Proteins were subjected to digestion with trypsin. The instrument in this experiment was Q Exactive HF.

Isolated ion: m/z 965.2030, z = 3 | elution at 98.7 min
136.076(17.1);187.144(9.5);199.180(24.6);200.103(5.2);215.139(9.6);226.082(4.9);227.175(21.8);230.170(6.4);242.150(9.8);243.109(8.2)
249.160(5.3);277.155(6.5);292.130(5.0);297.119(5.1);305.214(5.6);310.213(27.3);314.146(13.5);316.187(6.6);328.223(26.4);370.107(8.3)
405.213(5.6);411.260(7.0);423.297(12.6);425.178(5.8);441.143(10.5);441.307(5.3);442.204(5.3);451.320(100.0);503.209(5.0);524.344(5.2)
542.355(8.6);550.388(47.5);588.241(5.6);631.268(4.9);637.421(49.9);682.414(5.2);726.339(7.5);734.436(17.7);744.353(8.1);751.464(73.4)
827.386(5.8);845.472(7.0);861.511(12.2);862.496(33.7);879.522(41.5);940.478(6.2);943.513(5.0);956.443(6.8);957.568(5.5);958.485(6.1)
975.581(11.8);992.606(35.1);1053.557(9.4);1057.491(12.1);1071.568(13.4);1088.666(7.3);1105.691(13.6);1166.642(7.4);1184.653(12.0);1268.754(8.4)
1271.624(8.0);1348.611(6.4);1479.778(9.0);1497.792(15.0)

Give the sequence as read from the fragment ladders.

Neutral precursor mass: 2892.587 Da, from m/z 965.2030 at charge 3+.

In the y series, reading runs from the C-terminus and begins at water plus a proton (19.018):
y1 451.320: +432.302 = K(+304.21)
y2 550.388: +99.068 = V
y3 637.421: +87.033 = S
y4 751.464: +114.043 = N
y5 879.522: +128.058 = Q
y6 992.606: +113.084 = L/I
y7 1105.691: +113.085 = L/I
y8 1268.754: +163.063 = Y
Last y ion to MH+: 1624.84 = an unresolved gap

The b series is read from the N-terminus and starts from a proton (1.007):
b2 227.175: +226.168 = possibly L/I + L/I
b3 328.223: +101.048 = T
b4 441.307: +113.084 = L/I
b5 542.355: +101.048 = T
b 943.513: +401.158 = an unresolved gap
b 1071.568: +128.055 = Q
b 1184.653: +113.085 = L/I
b 1497.792: +313.139 = an unresolved gap

Across the two ladders, b 1497.792 to the complement of y 1268.754: 128.06 = Q

So far the sequence reads [gap 226.168]TLT[gap 401.158]QL[gap 313.139]QYLLQNSVK(+304.21), with masses in place of the unread parts. L = Leu or Ile.

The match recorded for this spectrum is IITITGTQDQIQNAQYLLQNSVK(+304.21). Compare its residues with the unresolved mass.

226.168 = II (calculated 226.168)
401.158 = GTQD (calculated 401.155)
313.139 = QNA (calculated 313.139)
The whole peptide comes to 2892.588 Da, against 2892.587 measured.

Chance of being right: 99%
Interpreted peaks: 136.076: immonium Y, 187.144: int. IT-CO, 199.180: a2, 200.103: int. AQ, 215.139: int. IT, 227.175: b2, 242.150: int. QI, 243.109: int. QN, 249.160: int. YL-CO, 277.155: int. YL, 292.130: int. QY, 305.214: whole tag, 310.213: b3-H2O, 314.146: int. QNA, 316.187: int. TIT, 328.223: b3, 405.213: int. QYL, 423.297: b4-H2O, 441.307: b4, 442.204: int. QNAQ, 451.320: y1, 524.344: b5-H2O, 542.355: b5, 550.388: y2, 637.421: y3, 682.414: b7-H2O, 751.464: y4, 861.511: y5-H2O, 862.496: y5-NH3, 879.522: y5, 943.513: b9, 975.581: y6-NH3, 992.606: y6, 1053.557: b10-H2O, 1071.568: b10, 1088.666: y7-NH3, 1105.691: y7, 1166.642: b11-H2O, 1184.653: b11, 1268.754: y8, 1479.778: b14-H2O, 1497.792: b14